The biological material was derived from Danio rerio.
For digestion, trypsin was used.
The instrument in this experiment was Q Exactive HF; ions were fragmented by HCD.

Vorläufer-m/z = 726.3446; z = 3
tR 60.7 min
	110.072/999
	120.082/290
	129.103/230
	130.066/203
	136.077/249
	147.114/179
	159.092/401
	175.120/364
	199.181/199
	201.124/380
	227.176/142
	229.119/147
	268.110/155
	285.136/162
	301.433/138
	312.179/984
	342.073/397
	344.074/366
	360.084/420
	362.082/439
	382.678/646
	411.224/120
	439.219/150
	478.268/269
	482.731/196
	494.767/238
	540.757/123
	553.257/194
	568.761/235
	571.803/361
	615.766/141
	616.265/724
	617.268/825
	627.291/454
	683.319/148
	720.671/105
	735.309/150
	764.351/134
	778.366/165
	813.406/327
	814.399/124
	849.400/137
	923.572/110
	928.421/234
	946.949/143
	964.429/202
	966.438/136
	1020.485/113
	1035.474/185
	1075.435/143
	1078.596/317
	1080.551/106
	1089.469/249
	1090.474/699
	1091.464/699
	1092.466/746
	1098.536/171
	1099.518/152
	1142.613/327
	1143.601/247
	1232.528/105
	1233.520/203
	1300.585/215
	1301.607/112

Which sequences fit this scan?
1) HFDQVHLSN(deam)GLDWSLDHR - probable

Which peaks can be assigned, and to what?
ion	m/z
immonium H	110.072
immonium F	120.082
immonium W	159.092
y1	175.120
b2	285.136
y2	312.179
b6^2+	382.678
b7^2+	439.219
b8^2+	482.731
b10^2+	568.761
b5	627.291
p-NH3^3+	720.671
b6	764.351
y6	813.406
y7	928.421
y16^2+	946.949
y17^2+	1020.485
y9	1098.536
y11	1300.585

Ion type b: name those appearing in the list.
b2, b5, b6, b7, b8 and b10.

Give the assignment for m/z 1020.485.
That peak, m/z 1020.485, is y17^2+: the last 17 residues (FDQVHLSNGLDWSLDHR), charge 2+.

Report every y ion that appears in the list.
y1, y2, y6, y7, y9, y11, y16 and y17.

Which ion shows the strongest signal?
mz=110.072; ion=immonium H; description=the immonium ion of histidine